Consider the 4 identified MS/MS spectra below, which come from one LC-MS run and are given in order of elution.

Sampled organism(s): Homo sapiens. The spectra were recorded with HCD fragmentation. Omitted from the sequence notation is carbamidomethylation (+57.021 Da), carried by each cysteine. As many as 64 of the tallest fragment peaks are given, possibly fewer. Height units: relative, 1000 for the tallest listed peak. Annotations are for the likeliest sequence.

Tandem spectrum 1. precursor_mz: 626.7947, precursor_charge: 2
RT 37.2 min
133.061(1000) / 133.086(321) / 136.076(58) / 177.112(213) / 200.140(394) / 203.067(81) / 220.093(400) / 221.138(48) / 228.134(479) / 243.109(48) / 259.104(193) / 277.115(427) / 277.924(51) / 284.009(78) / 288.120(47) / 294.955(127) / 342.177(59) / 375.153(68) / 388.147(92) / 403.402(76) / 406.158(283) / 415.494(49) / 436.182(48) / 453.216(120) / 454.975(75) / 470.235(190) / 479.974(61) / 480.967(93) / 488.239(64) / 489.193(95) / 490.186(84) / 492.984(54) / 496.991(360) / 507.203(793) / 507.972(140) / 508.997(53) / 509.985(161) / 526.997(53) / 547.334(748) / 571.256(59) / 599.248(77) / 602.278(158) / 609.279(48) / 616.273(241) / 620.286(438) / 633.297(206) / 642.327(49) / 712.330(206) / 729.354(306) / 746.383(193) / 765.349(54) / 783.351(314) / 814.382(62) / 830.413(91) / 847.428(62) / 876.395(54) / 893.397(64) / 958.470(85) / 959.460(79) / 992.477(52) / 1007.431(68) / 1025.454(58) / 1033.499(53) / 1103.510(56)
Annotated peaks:
ion	m/z
y1 +N	133.061
y2 +S	220.093
y3 +G	277.115
y4 +E	406.158
y5 +T	507.203
y6 +L	620.286
y7 +Y	783.351
y10 +NGA	1025.454
b2 +NL	228.134
b3 +N	342.177
b5 +GA	470.235
b6 +Y	633.297
b7 +L	746.383
b8 +T	847.428
b10 +EG	1033.499
y2-17	203.067
y3-18	259.104
y4-18	388.147
y5-18	489.193
y5-17	490.186
y6-18	602.278
y7-18	765.349
y9-18	893.397
y10-18	1007.431
b5-17	453.216
b6-17	616.273
b7-17	729.354
b8-17	830.413
b9-18	958.470
b9-17	959.460
b11-17	1103.510
a2	200.140
int. NGA	243.109
int. TEG	288.120
int. TEGS	375.153
Imm-Y	136.076
Proposed sequence: NLNGAYLTEGSN 0.99

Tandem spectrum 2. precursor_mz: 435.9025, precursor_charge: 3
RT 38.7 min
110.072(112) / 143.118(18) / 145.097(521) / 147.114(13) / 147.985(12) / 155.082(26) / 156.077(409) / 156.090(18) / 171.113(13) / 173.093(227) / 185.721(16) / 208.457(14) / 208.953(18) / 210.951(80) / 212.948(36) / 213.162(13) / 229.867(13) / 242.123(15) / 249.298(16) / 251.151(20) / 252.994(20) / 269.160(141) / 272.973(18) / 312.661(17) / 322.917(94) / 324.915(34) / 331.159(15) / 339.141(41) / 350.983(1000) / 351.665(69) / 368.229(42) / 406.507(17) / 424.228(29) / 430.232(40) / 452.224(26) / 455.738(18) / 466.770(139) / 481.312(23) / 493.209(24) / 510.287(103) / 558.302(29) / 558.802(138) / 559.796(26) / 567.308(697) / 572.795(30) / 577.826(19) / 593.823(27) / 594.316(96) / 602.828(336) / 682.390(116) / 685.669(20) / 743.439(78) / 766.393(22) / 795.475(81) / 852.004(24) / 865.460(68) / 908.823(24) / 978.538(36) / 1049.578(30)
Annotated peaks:
ion	m/z
y1 +H	156.077
y2 +L	269.160
y3 +V	368.229
y4 +L	481.312
y6 +SN	682.390
y7 +L	795.475
y8^2 +H	466.770
y9^2 +S	510.287
y10^2 +N	567.308
y11^2 +A	602.828
b2 +TA	173.093
b6^2	312.661
y2-18	251.151
y10-18^2	558.302
y11-18^2	593.823
y11-17^2	594.316
b2-18	155.082
a2	145.097
precursor-17^3	430.232
int. LV	213.162
int. NSH	339.141
int. NSHL	452.224
Imm-H	110.072
Proposed sequence: TANSHLSNLVLH 0.99

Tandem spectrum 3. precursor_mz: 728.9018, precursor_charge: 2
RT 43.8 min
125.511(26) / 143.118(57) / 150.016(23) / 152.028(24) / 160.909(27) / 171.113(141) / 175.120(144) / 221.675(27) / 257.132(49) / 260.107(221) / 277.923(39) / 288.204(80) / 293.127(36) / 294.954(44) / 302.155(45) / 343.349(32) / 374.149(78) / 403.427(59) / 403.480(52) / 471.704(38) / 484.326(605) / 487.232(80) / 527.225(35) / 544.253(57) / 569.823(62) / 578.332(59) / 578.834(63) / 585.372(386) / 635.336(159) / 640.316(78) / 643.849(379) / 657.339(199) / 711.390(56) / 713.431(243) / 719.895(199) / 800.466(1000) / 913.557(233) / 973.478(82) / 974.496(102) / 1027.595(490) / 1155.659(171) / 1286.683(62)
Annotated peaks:
ion	m/z
y1 +R	175.120
y2 +L	288.204
y4 +PV	484.326
y5 +T	585.372
y6 +Q	713.431
y7 +S	800.466
y8 +L	913.557
y9 +N	1027.595
y10 +Q	1155.659
y10^2	578.332
y11 +M	1286.683
y11^2	643.849
b2 +AV	171.113
b3 +M	302.155
b5 +QN	544.253
b6 +L	657.339
b9 +SQT	973.478
y10-17^2	569.823
y11-17^2	635.336
b5-17	527.225
b6-17	640.316
a2	143.118
precursor-18^2	719.895
int. MQ	260.107
int. MQN	374.149
int. MQNL	487.232
y10^2+i	578.834
Proposed sequence: AVMQNLSQTPVLR 0.99

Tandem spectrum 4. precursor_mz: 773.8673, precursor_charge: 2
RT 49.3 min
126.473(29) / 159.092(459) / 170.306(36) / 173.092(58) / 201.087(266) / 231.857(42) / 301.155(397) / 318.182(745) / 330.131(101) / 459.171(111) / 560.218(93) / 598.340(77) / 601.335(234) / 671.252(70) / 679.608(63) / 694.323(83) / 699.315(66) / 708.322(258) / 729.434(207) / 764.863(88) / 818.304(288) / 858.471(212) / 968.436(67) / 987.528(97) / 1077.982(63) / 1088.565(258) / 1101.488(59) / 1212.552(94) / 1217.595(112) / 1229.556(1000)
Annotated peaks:
ion	m/z
y2 +WL	318.182
y5 +PSV	601.335
y6 +K	729.434
y7 +E	858.471
y8 +E	987.528
y9 +T	1088.565
y10 +E	1217.595
b2 +AE	201.087
b3 +E	330.131
b4 +E	459.171
b5 +T	560.218
b7 +EE	818.304
b11	1229.556
b12^2 +W	708.322
b6-18	671.252
b12-18^2	699.315
a2	173.092
precursor-18^2	764.863
Imm-W	159.092
Proposed sequence: AEEETEEKPSVWL 0.99